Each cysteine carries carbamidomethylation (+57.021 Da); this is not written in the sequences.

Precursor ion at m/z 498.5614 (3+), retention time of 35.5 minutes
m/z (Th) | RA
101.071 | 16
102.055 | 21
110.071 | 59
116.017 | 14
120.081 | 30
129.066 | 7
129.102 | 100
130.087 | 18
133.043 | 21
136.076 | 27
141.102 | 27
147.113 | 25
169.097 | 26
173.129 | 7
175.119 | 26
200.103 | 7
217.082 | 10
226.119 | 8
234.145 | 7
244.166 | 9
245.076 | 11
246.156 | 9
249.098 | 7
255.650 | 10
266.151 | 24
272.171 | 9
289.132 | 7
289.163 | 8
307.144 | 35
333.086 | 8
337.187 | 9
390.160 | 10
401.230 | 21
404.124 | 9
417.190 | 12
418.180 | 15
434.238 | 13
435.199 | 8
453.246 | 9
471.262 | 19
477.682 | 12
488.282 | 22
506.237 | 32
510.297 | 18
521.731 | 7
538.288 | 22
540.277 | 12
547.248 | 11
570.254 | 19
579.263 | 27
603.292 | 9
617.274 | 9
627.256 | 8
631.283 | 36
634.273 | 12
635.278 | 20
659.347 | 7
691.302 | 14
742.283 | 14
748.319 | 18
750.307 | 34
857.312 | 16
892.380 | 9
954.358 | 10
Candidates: {"KVAGDCLDEAQCK": "99%"}
Mods: only the fixed ones; Calculated mass: 1492.6650 Da; Backbone bonds with an ion: 8 of 12
Interpreted peaks: 101.07: immonium Q, 102.06: immonium E, 129.10: y1-H2O+, 130.09: y1-NH3+, 133.04: immonium C(cam), 141.10: b3-H2O++, 147.11: y1+, 289.13: y2-H2O+, 307.14: y2+, 333.09: internal-GDC, 404.12: internal-AGDC, 417.19: y3-H2O+, 418.18: y3-NH3+, 435.20: y3+, 453.25: b5-H2O+, 471.26: b5+, 506.24: y4+, 521.73: b10-NH3++, 603.29: a6+, 617.27: y5-H2O+, 631.28: b6+, 635.28: y5+, 750.31: y6+

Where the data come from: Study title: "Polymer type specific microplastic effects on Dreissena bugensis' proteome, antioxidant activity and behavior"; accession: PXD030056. The sample was obtained from Dreissena rostriformis bugensis. Recorded for this sample: material: digestive gland. Peptides were produced with trypsin as the protease. Mass spectrometer: Q Exactive HF-X.